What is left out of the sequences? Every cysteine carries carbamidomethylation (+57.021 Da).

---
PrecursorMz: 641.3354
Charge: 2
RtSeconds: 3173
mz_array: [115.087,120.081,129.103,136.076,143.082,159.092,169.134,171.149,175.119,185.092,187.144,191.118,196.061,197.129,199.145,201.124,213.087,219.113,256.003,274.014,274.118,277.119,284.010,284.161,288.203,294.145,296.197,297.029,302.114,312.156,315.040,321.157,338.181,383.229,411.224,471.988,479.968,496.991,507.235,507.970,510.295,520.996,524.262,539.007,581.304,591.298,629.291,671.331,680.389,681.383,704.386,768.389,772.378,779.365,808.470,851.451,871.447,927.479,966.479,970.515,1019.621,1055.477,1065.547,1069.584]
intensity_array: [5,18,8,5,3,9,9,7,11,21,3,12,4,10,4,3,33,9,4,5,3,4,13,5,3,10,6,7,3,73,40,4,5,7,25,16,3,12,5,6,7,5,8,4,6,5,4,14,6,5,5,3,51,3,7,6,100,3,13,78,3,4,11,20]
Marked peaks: y1 = 175.119, y2 = 338.181, y3 = 524.262, y4 = 671.331, y5 = 772.378, y6 = 871.447, y7 = 970.515, y8 = 1069.584, b2 = 213.087, b3 = 312.156, b4 = 411.224, b5 = 510.295, y2-NH3 = 321.157, y3-NH3 = 507.235, b3-H2O = 294.145, a2 = 185.092, a3 = 284.161, a4 = 383.229, internal PV-CO = 169.134, internal VV-CO = 171.149, internal PV = 197.129, internal VV = 199.145, internal VT = 201.124, internal PVV = 296.197, immonium F = 120.081, immonium Y = 136.076, immonium W = 159.092
Candidates:
1) DPVVVTFWYR [0.99]
Elemental formula: C63H88N14O15 | Intensity explained: 68% | Bond coverage: 8 of 9 | Neutral mass: 1280.656 Da | Stretches of unproven order: D1-P2

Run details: The sample derives from Homo sapiens. Fragmented by HCD.